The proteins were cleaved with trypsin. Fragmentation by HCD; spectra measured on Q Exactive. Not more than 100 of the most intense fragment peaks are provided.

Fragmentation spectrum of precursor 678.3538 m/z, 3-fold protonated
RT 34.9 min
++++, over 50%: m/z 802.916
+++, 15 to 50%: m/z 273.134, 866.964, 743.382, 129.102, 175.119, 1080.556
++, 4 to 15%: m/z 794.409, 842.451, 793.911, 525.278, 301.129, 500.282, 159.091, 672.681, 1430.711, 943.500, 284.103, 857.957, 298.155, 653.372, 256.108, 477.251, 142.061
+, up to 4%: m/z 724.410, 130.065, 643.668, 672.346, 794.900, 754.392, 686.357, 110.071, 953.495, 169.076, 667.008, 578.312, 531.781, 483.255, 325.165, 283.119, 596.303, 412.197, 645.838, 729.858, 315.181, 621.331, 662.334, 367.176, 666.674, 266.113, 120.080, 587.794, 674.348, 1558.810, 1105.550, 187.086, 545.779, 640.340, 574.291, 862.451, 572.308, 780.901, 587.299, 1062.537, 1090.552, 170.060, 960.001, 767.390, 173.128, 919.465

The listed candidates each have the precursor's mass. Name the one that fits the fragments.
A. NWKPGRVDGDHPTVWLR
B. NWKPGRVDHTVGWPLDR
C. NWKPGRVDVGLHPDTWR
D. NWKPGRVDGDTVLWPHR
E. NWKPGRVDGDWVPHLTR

Candidate B, NWKPGRVDHTVGWPLDR. Totals of matched b and y ions: 9 for A, 20 for B, 9 for C, 10 for D and 9 for E.

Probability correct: 0.99
Assigned peaks: immonium H = 110.071; immonium W = 159.091; y1 = 175.119; a2 = 273.134; b2-H2O = 283.119; b2-NH3 = 284.103; b2 = 301.129; internal WK = 315.181; b3-NH3 = 412.197; b8²⁺ = 477.251; y4-NH3 = 483.255; y4 = 500.282; internal PGRVD = 525.278; y9-H2O²⁺ = 531.781; b9²⁺ = 545.779; y15³⁺ = 578.312; b10-H2O²⁺ = 587.299; b10-NH3²⁺ = 587.794; b10²⁺ = 596.303; y16³⁺ = 640.340; b11²⁺ = 645.838; internal PGRVDH = 662.334; parent-H2O³⁺ = 672.346; parent-NH3³⁺ = 672.681; b12²⁺ = 674.348; y5 = 686.357; y6 = 743.382; y13²⁺ = 754.392; b13²⁺ = 767.390; y14-H2O²⁺ = 793.911; y14-NH3²⁺ = 794.409; y14²⁺ = 802.916; y7 = 842.451; y15-H2O²⁺ = 857.957; y15²⁺ = 866.964; y8 = 943.500; b8 = 953.495; y16²⁺ = 960.001; y9-H2O = 1062.537; y9 = 1080.556; b9 = 1090.552